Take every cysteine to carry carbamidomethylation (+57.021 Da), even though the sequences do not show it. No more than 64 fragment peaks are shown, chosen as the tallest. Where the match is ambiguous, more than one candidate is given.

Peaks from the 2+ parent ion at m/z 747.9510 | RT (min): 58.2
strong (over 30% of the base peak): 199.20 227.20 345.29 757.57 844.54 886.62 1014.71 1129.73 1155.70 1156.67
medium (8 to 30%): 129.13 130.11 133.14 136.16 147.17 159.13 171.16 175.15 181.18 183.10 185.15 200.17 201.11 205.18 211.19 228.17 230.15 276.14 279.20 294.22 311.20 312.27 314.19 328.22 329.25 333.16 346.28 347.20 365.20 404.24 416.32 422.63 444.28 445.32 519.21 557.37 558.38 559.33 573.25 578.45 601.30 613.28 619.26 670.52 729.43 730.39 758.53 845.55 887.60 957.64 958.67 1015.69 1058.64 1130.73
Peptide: IIIPTLPTSGVVER
Chance of being right: 99%
Mods: none | Backbone bonds with an ion: 7 of 13 | Protein: G domain-containing protein (Tb08.26A17.870, Q57XB3) | Position in protein: 35-48 | Organism: Trypanosoma brucei | Precursor neutral mass: 1493.887 Da
Peaks accounted for: 175.15 = y1 +R; 559.33 = y5; 844.54 = y8 +PTS; 957.64 = y9 +L; 1058.64 = y10 +T; 1155.70 = y11 +P; 578.45 = y11++; 227.20 = b2 +II; 729.43 = y7-H2O; 199.20 = a2; 312.27 = a3; 845.55 = y8 isotope; 958.67 = y9 isotope; 1156.67 = y11 isotope

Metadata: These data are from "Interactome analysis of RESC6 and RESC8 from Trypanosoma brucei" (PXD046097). The origin of the sample is Trypanosoma brucei. Biotin labelling (100 µM, 20 min), mitochondrial isolation, streptavidin bead pulldown, SDS-aided on-bead precipitation and trypsin digestion; nano-LC on a 65 cm CSH C18 column, Orbitrap Fusion Lumos, DDA with HCD and ion trap MS2. Sample details: strain: procyclic form 29-13; material: mitochondrial extract; extract: streptavidin pulldown of biotinylated proteins; genotype: RESC8-TurboID, RESC14 RNAi. The peptides come from proteins digested with trypsin. MS/MS on Orbitrap Fusion Lumos, fragmentation by HCD. The fragment scans are low resolution (about ±0.5 m/z).